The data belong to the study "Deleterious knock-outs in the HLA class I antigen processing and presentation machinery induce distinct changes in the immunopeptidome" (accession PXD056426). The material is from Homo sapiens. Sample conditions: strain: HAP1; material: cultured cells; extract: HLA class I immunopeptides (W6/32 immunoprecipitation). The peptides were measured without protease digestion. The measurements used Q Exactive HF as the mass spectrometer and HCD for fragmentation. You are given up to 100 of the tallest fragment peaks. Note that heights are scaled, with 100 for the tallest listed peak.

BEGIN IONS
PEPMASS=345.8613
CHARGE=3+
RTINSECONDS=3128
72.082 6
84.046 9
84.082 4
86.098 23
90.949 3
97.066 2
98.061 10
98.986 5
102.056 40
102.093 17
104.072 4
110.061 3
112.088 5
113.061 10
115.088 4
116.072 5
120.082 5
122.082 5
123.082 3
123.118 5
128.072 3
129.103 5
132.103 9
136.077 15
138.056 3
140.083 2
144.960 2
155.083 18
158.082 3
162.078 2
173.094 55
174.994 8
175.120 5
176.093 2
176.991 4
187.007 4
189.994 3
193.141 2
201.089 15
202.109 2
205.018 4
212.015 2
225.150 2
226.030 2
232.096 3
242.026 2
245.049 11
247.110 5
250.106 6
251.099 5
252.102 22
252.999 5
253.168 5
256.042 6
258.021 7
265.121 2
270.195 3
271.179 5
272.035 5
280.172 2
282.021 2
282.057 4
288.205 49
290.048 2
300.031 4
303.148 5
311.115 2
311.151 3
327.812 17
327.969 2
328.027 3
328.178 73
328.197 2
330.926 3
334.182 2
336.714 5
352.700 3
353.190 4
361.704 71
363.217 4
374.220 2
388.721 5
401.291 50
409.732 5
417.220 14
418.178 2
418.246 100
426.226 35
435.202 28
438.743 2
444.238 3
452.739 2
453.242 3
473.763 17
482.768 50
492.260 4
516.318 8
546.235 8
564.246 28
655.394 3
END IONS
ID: AEYRDIRL
Confidence: 99%
Formula: C45H74N14O14
Precursor mass error: +10.8 ppm
Intensity explained: 50%
Bond coverage: 7 of 7
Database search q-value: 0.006
Protein: Proteasome activator complex subunit 1 (PSME1, Q06323)
Taxon: Homo sapiens
Measured neutral mass: 1034.562 Da
Residues the ladder does not order: none
Marked peaks:
imm. E-H2O 84.05
imm. L/I 86.10
imm. E 102.06
imm. R-NH3 112.09
y1+ 132.10
imm. Y 136.08
a2+ 173.09
b2+ 201.09
y2-H2O+ 270.20
y2-NH3+ 271.18
y2+ 288.21
y5-NH3++ 328.20
y5++ 336.71
y3+ 401.29
y6-NH3++ 409.73
y6++ 418.25
int. YRD 435.20
b7++ 452.74
y7-H2O++ 473.76
y7++ 482.77
y4+ 516.32
int. EYRD 564.25
y5-NH3+ 655.39